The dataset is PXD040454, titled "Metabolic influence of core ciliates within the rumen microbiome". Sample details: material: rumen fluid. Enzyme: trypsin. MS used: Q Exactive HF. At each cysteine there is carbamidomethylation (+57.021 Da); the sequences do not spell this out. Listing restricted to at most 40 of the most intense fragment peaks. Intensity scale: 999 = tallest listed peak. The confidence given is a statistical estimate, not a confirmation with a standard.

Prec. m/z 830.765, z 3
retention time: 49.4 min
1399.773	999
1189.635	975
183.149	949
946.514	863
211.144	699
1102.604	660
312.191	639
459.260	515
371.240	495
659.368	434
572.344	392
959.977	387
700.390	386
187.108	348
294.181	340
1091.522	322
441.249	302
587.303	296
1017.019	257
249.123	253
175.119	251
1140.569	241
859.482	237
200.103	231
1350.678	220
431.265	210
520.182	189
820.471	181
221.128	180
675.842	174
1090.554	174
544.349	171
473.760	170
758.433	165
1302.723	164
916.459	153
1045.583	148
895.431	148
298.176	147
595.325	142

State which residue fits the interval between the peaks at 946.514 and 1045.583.
Measured gap 99.069 versus residue mass 99.068: a match to valine (V).

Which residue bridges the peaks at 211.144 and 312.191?
Difference 101.047, in line with threonine (T) (residue mass 101.048).

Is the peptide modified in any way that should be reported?
No, there is none to report.

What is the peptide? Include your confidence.
PLTFISSGCQPLSGVSTVCKPVR - very high

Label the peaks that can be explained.
ion	m/z
y1	175.119
y3	371.240
y6	758.433
y7	859.482
y8	946.514
y8 2+	473.760
y9	1045.583
y10	1102.604
y11	1189.635
y11 2+	595.325
y12	1302.723
y13	1399.773
y13 2+	700.390
y17 2+	916.459
y18 2+	959.977
y21 2+	1140.569
b2	211.144
b3	312.191
b4	459.260
b5	572.344
b10	1091.522
b3-H2O	294.181
b4-H2O	441.249
a2	183.149
a4	431.265
a5	544.349
int. VS	187.108
int. TF-CO	221.128
int. TF	249.123
int. PLS	298.176

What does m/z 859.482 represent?
Peak at m/z 859.482, assigned y7: the last 7 residues (TVCKPVR), charge 1+.

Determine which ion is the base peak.
m/z 1399.773 represents y13, namely the last 13 residues (PLSGVSTVCKPVR), charge 1+.

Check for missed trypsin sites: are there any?
No site was missed.